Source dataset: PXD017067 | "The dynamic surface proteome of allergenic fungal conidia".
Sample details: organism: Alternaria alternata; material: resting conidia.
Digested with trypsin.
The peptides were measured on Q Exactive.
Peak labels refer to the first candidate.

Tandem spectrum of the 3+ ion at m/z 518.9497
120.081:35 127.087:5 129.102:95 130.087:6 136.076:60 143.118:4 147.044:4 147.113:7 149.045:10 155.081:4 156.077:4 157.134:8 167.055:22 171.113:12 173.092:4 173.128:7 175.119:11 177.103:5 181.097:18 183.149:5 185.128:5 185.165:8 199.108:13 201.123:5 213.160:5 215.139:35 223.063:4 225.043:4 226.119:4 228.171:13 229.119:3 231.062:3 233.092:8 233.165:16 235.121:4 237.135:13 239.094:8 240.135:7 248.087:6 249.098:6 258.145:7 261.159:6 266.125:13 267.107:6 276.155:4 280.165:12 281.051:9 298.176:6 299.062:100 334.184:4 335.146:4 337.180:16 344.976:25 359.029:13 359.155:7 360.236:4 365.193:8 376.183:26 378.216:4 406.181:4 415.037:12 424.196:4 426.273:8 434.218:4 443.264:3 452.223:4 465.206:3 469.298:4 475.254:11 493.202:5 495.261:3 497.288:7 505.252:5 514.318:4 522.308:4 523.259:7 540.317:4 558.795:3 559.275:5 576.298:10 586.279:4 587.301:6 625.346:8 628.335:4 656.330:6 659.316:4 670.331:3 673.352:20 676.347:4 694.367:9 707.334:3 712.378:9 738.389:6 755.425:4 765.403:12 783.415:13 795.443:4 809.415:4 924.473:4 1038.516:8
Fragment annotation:
y2: 248.087
y3: 376.183
y4: 475.254
y5: 576.298
y6: 673.352
y6++: 337.180
b2: 261.159
b4: 497.288
b5: 625.346
b6: 712.378
b7: 783.415
y2-NH3: 231.062
y3-NH3: 359.155
y5-NH3: 559.275
y6-NH3: 656.330
b6-H2O: 694.367
b7-H2O: 765.403
a2: 233.165
a7: 755.425
internal SAV-H2O: 240.135
internal SAV: 258.145
internal VPT-H2O: 280.165
internal VPT: 298.176
internal VHQ: 365.193
internal HQSA: 424.196
internal PTVK: 426.273
internal TVKN: 443.264
internal VHQS: 452.223
internal PTVKN: 540.317
immonium F: 120.081
Putative IDs:
1. FIVHQSAVPTVKND - 0.99
Elemental formula: C70H111N19O21
Calculated monoisotopic mass: 1553.8202 Da
Error: +4.5 ppm
Intensity explained: 29%
Bond coverage: 10 of 13
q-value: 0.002
Measured neutral mass: 1553.827 Da
Termini: one end was not made by the enzyme